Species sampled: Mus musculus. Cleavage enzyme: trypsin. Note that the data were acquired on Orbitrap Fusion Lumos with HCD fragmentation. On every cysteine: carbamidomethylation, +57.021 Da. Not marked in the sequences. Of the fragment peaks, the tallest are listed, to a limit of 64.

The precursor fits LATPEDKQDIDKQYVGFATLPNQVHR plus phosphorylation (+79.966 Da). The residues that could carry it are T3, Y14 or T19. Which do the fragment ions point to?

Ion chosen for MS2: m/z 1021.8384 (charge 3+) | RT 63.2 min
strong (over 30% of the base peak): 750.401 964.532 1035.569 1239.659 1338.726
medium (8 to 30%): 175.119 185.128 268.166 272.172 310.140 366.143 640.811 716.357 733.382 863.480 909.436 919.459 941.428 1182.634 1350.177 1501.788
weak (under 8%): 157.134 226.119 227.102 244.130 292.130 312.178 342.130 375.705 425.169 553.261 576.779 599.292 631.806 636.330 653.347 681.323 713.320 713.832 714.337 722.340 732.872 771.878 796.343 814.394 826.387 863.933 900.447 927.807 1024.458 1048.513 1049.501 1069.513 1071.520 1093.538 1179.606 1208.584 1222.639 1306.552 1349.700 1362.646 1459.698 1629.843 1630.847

The modification is located at T3, i.e. LAT[+79.9663]PEDKQDIDKQYVGFATLPNQVHR. Ion evidence (b3 at 366.143, y13 at 1501.788 and y14 at 1629.843) fits T3, not Y14. Judged by y8 at 964.532, y9 at 1035.569 and y11 at 1239.659, the fit is to T3 and not to T19.

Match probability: 0.99
Fragment ions: 157.13 a2 | 175.12 y1 | 185.13 b2 | 227.10 int. PE | 244.13 int. DK | 268.17 b3-98 | 292.13 int. QY | 312.18 y2 | 342.13 int. PED | 366.14 b3 | 375.71 y6^2 | 653.35 y5 | 732.87 b13-98^2 | 750.40 y6 | 814.39 b14-98^2 | 863.48 y7 | 863.93 b15-98^2 | 941.43 b16^2 | 964.53 y8 | 1035.57 y9 | 1182.63 y10 | 1208.58 b11-98 | 1222.64 y11-17 | 1239.66 y11 | 1306.55 b11 | 1338.73 y12 | 1501.79 y13 | 1629.84 y14 | 1630.85 y14 iso1